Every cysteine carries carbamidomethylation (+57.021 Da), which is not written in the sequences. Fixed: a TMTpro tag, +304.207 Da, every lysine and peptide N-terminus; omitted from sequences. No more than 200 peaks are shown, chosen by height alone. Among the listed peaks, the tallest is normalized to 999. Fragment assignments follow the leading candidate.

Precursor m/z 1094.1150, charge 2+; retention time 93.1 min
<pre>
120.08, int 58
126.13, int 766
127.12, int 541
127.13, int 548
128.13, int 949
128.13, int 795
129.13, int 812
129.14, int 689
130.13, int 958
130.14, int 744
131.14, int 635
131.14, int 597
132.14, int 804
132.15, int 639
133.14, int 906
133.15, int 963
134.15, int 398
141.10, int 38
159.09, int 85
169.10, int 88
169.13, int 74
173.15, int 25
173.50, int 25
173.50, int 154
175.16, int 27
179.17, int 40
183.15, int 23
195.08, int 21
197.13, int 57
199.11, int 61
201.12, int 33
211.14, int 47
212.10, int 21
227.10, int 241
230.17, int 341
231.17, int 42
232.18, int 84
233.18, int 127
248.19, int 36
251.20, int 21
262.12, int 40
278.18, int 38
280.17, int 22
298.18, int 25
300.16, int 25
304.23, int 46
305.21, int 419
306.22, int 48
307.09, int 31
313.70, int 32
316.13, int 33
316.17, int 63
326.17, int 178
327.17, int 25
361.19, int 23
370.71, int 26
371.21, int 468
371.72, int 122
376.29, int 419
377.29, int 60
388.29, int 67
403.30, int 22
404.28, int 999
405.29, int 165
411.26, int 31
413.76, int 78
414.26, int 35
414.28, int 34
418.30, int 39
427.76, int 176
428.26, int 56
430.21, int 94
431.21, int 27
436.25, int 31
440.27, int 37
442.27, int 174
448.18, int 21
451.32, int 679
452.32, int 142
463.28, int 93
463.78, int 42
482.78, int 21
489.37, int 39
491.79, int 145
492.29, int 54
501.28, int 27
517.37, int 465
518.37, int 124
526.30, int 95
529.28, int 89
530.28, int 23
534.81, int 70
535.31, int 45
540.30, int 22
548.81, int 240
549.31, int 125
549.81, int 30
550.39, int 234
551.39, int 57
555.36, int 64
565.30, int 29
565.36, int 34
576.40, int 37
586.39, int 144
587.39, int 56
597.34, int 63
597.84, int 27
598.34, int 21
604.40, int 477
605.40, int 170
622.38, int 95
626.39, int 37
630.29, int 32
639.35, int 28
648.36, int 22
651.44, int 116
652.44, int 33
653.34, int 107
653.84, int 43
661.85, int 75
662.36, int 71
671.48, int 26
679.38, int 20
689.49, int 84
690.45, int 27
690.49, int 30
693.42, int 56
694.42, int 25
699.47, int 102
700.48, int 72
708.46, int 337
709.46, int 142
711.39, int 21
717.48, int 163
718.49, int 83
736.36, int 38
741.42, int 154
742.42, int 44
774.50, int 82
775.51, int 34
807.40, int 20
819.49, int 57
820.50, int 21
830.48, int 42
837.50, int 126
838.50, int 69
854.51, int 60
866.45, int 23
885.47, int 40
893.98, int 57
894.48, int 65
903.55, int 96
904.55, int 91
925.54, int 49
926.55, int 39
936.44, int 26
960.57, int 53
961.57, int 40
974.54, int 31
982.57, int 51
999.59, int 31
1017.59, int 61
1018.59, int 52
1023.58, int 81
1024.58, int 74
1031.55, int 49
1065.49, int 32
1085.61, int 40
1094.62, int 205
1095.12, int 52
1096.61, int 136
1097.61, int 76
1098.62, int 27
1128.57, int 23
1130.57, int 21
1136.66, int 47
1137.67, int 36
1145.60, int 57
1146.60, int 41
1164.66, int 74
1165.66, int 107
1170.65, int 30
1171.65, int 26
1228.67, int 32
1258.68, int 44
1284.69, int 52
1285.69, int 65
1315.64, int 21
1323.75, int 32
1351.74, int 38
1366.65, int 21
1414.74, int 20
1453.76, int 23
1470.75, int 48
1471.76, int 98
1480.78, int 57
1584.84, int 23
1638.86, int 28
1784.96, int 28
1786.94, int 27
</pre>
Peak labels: y1 = 451.32, y2 = 550.39, y3 = 651.44, y4 = 708.46, y5 = 837.50, y6 = 1023.58, y7 = 1170.65, y9 = 1284.69, y11 = 1470.75, b1 = 404.28, b2 = 517.37, b3 = 604.40, b4 = 717.48, b5 = 774.50, b6 = 903.55, b7 = 960.57, b8 = 1017.59, b9 = 1164.66, y4-H2O = 690.45, y5-H2O = 819.49, b3-H2O = 586.39, b4-H2O = 699.47, a1 = 376.29, a2 = 489.37, a3 = 576.40, a4 = 689.49, a9 = 1136.66, precursor-NH3++ = 1085.61, LS internal = 201.12, GGF internal = 262.12, IGE internal = 300.16, WE internal = 316.13, imm. F = 120.08, imm. W = 159.09, cleaved tag = 305.21, reporter ion = 126.13, reporter ion = 127.12, reporter ion = 127.13, reporter ion = 128.13, reporter ion = 128.13, reporter ion = 129.13, reporter ion = 129.14, reporter ion = 130.13, reporter ion = 130.14, reporter ion = 131.14, reporter ion = 131.14, reporter ion = 132.14, reporter ion = 132.15, reporter ion = 133.14, reporter ion = 133.15, reporter ion = 134.15, cleaved tag isotope = 306.22, a1 isotope = 377.29, b1 isotope = 405.29, y1 isotope = 452.32, b2 isotope = 518.37, y2 isotope = 551.39, b3-H2O isotope = 587.39, b3 isotope = 605.40, y3 isotope = 652.44, a4 isotope = 690.49, b4-H2O isotope = 700.48, y4 isotope = 709.46, b4 isotope = 718.49, b5 isotope = 775.51, y5-H2O isotope = 820.50, y5 isotope = 838.50, b6 isotope = 904.55, b7 isotope = 961.57, b8 isotope = 1018.59, y6 isotope = 1024.58, a9 isotope = 1137.67, y7 isotope = 1171.65, y9 isotope = 1285.69
Peptide call: VLSIGEGGFWEGTVK
Match probability: 99%
Modifications: only the fixed ones; Matched intensity: 71%; Backbone bonds with an ion: 14 of 14; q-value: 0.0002; From protein: SH3 and multiple ankyrin repeat domains protein 3 (Shank3, Q9JLU4); Protein positions: 499-513; Observed mass: 2186.215 Da; Residues whose order the peaks leave open: none

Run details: Sample species: Rattus norvegicus. Sample conditions: material: whole brain. The peptides come from proteins digested with trypsin. MS instrument: Orbitrap Fusion | fragmentation: HCD.